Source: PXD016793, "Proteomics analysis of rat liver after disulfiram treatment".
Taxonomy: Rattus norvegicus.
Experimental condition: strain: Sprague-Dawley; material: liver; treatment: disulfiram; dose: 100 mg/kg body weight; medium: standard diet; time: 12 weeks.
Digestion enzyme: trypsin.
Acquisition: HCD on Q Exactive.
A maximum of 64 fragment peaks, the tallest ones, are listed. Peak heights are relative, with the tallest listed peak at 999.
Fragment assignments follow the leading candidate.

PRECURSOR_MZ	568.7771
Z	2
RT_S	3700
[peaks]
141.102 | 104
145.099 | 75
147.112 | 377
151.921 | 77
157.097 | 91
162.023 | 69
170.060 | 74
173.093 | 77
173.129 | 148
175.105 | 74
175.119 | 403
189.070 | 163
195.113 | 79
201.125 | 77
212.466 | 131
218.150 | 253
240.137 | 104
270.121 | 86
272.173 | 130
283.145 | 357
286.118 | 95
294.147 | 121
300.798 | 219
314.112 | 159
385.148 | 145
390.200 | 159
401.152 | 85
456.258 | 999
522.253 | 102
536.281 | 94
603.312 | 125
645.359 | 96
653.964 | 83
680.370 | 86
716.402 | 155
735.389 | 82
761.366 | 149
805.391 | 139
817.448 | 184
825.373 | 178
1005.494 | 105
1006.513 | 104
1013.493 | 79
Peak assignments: 147.112 [y1] | 218.150 [y2] | 645.359 [y6] | 716.402 [y7] | 817.448 [y8] | 1005.494 [y10] | 189.070 [b2] | 201.125 [y2-NH3]
Peptide call: MGMTAENLAAK
Estimated confidence: firm, 99%
Calculated monoisotopic mass: 1135.5366 Da
Matched intensity: 21%
Protein match: 3-ketoacyl-CoA thiolase, mitochondrial (Acaa2, P13437)
Residues: 161-171
Protein's organism: Rattus norvegicus
Neutral mass: 1135.540 Da
Specificity: one end was not made by the enzyme